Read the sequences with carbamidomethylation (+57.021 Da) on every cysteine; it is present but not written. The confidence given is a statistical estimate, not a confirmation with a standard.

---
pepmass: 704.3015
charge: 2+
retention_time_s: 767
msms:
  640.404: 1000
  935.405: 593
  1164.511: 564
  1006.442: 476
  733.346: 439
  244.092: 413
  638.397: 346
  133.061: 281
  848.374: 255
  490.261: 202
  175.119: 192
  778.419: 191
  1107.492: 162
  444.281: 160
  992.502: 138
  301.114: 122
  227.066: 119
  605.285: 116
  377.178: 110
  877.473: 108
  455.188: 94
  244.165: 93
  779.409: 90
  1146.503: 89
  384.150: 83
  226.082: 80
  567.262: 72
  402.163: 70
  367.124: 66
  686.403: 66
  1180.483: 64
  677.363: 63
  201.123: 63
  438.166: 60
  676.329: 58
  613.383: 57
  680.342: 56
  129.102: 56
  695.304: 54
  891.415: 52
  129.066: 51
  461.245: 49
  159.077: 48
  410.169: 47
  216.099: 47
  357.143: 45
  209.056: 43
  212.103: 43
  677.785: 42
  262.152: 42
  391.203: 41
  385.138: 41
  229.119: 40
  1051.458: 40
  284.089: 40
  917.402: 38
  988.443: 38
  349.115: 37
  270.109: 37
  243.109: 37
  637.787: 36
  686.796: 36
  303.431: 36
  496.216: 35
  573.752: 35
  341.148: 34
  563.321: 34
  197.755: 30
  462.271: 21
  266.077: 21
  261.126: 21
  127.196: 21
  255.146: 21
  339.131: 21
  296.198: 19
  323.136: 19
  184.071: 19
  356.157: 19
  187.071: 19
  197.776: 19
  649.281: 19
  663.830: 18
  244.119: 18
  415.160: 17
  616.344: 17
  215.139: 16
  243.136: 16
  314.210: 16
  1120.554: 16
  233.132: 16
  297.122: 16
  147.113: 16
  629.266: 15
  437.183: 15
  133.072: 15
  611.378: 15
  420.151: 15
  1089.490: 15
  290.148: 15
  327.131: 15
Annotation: 129.066 is internal GA, 159.077 is internal GT, 175.119 is y1, 187.071 is internal AD, 201.123 is internal LS, 216.099 is a2, 226.082 is b2-18, 227.066 is b2-17, 229.119 is internal DL, 244.092 is b2, 284.089 is b3-17, 290.148 is y2, 301.114 is b3, 377.178 is y3, 384.150 is b4-18, 385.138 is b4-17, 402.163 is b4, 455.188 is b5-18, 490.261 is y4, 573.752 is y12-18(2+), 605.285 is y5, 637.787 is y13-18(2+), 676.329 is y6, 733.346 is y7, 848.374 is y8, 917.402 is y9-18, 935.405 is y9, 1006.442 is y10, 1107.492 is y11, 1146.503 is y12-18, 1164.511 is y12
Top candidate: DQGTASDGADLSDR - high, 99%
Precursor mass error: -1.8 ppm; Share of listed intensity explained: 52%; Cleavages seen: 12 of 13; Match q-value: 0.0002

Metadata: Protein cleavage by trypsin. Fragmentation used: HCD.